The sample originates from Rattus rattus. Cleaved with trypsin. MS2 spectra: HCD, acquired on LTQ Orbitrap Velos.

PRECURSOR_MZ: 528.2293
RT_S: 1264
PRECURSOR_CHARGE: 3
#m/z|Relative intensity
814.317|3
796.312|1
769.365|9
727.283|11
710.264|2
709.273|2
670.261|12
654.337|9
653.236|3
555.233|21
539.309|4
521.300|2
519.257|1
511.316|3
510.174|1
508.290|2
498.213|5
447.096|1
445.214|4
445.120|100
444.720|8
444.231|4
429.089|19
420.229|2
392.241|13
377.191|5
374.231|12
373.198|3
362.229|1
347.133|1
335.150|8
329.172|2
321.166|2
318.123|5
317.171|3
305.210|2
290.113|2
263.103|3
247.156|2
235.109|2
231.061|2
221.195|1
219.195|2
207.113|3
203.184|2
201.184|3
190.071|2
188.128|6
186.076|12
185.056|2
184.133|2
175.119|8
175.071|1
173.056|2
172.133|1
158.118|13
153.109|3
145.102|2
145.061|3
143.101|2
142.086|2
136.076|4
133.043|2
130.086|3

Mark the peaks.
imm C(cam) = 133.043, imm Y = 136.076, y1+ = 175.119, whole tag = 305.210, y2-NH3+ = 318.123, y2+ = 335.150, b1+ = 392.241, y3+ = 498.213, a2+ = 511.316, b2-H2O+ = 521.300, b2+ = 539.309, y4+ = 555.233, y5-NH3+ = 653.236, b3+ = 654.337, y5+ = 670.261, y6-NH3+ = 710.264, y6+ = 727.283, b4+ = 769.365, y7-H2O+ = 796.312, y7+ = 814.317

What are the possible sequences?
* [+304.2054]-SFDDSGN[+0.9840]GYC[+57.0215]R (high)